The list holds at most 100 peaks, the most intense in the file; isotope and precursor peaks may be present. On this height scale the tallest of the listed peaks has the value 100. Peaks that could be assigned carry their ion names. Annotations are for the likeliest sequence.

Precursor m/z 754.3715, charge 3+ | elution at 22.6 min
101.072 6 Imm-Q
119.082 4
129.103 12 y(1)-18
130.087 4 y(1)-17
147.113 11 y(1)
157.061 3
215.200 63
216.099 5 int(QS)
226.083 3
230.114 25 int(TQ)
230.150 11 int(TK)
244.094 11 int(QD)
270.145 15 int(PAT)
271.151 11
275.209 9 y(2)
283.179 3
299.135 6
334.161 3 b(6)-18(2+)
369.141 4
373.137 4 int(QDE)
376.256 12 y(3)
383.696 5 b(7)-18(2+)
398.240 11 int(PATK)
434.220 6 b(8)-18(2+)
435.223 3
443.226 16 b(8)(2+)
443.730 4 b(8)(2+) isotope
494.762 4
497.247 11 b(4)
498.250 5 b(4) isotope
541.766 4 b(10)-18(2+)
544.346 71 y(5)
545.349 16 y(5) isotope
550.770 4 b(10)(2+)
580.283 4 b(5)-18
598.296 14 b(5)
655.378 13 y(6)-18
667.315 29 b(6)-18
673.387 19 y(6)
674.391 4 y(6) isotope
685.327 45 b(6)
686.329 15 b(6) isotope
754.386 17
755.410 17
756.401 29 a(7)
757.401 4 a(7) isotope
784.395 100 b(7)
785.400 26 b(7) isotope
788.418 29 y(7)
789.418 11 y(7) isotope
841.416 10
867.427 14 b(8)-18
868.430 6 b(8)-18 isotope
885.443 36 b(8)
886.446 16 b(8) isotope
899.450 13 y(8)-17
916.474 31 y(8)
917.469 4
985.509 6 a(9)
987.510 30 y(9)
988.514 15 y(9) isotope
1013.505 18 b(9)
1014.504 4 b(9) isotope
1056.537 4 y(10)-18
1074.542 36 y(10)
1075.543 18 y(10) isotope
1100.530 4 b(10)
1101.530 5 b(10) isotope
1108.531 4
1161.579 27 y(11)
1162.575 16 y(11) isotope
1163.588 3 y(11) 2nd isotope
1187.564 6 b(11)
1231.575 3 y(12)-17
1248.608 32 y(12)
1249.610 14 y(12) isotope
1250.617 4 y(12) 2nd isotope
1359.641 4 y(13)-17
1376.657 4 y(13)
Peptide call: RNPETSVTQSSSAQDEPATKK
Reliability: 0.99
Chemical formula: C91H153N29O38; Monoisotopic mass: 2260.0931 Da; Precursor mass error: -0.2 ppm; Intensity explained: 86%; Cleavages seen: 16 of 20; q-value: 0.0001; Order not fixed by the main ion series: R1-E4, P17-A18

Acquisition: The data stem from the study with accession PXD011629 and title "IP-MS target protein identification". Sample details: material: SDS-PAGE gel band of immunoprecipitate; treatment: immunoprecipitation with monoclonal antibody; extract: antibody pull-down, in-gel digest. Digested with trypsin. Fragmentation technique: HCD.